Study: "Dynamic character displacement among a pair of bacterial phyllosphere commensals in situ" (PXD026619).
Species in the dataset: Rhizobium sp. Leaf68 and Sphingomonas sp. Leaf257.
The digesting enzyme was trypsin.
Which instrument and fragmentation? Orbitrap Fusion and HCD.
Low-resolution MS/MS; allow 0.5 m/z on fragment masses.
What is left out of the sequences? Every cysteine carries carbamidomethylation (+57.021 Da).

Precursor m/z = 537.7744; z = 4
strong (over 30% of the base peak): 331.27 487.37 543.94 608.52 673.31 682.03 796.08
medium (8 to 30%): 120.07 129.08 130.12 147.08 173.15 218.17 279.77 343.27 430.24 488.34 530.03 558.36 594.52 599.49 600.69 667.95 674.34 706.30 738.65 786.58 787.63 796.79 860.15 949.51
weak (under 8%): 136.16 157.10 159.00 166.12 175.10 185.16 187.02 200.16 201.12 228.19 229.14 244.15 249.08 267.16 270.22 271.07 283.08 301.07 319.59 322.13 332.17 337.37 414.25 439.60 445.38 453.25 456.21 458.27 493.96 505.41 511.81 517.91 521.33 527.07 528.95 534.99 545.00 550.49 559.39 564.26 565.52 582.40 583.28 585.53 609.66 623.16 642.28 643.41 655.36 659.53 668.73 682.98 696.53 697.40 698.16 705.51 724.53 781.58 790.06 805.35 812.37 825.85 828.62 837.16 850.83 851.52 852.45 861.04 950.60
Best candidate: TREGNDLYHEFLDAGVIAK - 0.99
Modifications: none
Share of listed intensity explained: 57%
Precursor neutral mass: 2147.068 Da
Residues whose order the peaks leave open: T1-Y8, L12-D13
Fragment annotation: y1 147.08, y2 218.17, y3 331.27, y4 430.24, y5 487.37, y6 558.36, y8 786.58, b8 949.51, b9++ 543.94, b10++ 608.52, b15++ 860.15, y1-H2O 129.08, y2-H2O 200.16, b10-H2O++ 599.49, b5++ or y6++ 279.77, b6 or y7 673.31, y12++ or b11++ 682.03, y13++ or b12++ 738.65, y14++ or b13++ 796.08, imm. F 120.07, imm. Y 136.16, y5 isotope 488.34, y6 isotope 559.39, b8 isotope 950.60